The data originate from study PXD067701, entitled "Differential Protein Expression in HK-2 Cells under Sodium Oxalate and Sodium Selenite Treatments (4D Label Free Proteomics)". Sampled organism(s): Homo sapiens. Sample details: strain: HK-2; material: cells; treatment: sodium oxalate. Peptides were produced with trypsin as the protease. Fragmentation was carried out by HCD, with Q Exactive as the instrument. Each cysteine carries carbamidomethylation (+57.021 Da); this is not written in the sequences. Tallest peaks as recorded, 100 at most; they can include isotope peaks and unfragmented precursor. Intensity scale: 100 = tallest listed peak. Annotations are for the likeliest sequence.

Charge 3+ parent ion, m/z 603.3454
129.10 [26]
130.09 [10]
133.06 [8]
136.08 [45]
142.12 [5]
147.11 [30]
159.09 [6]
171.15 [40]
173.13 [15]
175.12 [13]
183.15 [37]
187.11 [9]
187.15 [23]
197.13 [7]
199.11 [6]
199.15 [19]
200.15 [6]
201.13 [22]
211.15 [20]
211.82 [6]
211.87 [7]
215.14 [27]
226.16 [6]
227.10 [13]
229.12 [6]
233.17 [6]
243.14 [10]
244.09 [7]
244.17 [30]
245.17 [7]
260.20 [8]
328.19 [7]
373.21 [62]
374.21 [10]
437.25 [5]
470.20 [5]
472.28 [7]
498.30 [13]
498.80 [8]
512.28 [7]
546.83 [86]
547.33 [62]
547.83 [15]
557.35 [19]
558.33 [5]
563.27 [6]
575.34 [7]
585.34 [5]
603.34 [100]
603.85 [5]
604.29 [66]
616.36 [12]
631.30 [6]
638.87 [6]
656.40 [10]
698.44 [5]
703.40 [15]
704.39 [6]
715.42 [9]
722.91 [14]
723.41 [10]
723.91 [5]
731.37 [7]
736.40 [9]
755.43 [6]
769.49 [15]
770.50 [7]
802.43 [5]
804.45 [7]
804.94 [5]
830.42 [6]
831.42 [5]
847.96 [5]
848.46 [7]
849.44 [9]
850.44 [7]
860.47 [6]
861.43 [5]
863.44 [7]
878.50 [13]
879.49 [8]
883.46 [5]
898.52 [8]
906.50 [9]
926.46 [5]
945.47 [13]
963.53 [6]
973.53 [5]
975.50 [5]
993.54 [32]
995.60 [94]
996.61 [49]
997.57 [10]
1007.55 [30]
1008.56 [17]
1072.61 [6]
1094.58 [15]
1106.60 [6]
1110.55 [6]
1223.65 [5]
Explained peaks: y1 +K 147.11, y3 +PE 373.21, y3++ 187.11, y4 +V 472.28, y6 +LL 698.44, y7 +A 769.49, y11++ 638.87, y13++ +PA 722.91, y14++ +Y 804.45, y15++ +S 847.96, b2 +LS 201.13, b8 926.46, b10 +IA 1110.55, b11 +L 1223.65, y1-H2O 129.10, y1-NH3 130.09, a2 173.13, p+++ 603.34, immonium Y 136.08, y3 isotope 374.21, y13++ isotope 723.41, y13++ 2nd isotope 723.91, y7 isotope 770.50, y15++ isotope 848.46
Suggested sequence: LSYPAHEQIALLVPEK - confident, 99%
Modified residues: none
Error: +14.6 ppm
Bond coverage: 11 of 15
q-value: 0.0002
Protein: Endoplasmic reticulum aminopeptidase 2 (ERAP2, Q6P179)
Protein positions: 140-155
Residues whose order the peaks leave open: P4-A5, H6-Q8, P14-E15